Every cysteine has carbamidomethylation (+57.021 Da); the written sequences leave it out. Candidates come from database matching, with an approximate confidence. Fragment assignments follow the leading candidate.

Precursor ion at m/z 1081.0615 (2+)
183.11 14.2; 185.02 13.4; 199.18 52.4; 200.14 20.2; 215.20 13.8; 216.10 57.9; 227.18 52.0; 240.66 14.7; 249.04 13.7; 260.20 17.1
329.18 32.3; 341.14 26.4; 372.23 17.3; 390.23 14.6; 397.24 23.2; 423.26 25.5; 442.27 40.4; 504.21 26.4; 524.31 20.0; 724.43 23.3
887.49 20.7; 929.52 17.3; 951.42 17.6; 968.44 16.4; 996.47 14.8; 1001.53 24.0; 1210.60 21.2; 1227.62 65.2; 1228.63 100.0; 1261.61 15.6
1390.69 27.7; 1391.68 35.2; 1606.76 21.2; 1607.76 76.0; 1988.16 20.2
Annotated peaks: 1227.62 [y10+], 216.10 [int TN], 199.18 [a2+], 227.18 [b2+], 442.27 [b4+], 1391.68 [y11+ isotope], 329.18 [int ITN], 1390.69 [y11+], 504.21 [int YPEN], 341.14 [int PEN], 423.26 [y3+], 1001.53 [y8+], 724.43 [y6+], 1210.60 [y10-NH3+], 1606.76 [y13+], 887.49 [y7+], 524.31 [y4+], 260.20 [y2+]
Candidates:
  LITNISEYPENYSLTYLK 0.99
Calculated monoisotopic mass: 2160.0991 Da
Explained intensity: 58%

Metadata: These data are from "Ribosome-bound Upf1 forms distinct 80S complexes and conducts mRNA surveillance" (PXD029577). organism=Saccharomyces cerevisiae. Sample conditions: method: Orbitrap Fusion Lumos, C-terminal FLAG tag dataset. Enzyme: trypsin.